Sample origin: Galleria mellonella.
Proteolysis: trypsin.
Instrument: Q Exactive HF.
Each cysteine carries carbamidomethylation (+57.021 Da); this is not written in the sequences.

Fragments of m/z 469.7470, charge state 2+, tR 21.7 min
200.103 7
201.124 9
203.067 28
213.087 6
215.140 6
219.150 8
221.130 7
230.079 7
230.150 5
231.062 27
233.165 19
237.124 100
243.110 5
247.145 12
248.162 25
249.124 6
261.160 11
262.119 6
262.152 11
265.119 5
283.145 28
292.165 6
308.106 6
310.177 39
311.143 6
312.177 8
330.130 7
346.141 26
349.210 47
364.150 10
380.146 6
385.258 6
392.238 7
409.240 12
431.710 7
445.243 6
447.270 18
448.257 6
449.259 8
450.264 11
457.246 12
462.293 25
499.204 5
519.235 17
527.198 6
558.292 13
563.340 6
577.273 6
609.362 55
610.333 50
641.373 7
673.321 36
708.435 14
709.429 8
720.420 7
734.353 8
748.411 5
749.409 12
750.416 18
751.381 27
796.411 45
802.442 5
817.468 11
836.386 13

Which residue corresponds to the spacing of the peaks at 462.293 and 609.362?
A residue mass of 147.068, that of phenylalanine (F), matches the observed gap of 147.069.

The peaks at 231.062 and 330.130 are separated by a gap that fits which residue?
A difference of 99.068 is observed; it matches valine (V), residue mass 99.068.

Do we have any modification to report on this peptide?
No reportable modification.

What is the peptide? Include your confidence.
* DDVFITTK | firm

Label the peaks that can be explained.
203.067 a2, 230.150 y2-H2O, 231.062 b2, 248.162 y2, 330.130 b3, 349.210 y3, 462.293 y4, 609.362 y5, 673.321 b6-H2O, 708.435 y6
Probably co-isolated: TYDTFYK (2+, m/z 469.22): 265.119 b2, 310.177 y2, 380.146 b3, 457.246 y3, 558.292 y4, 836.386 y6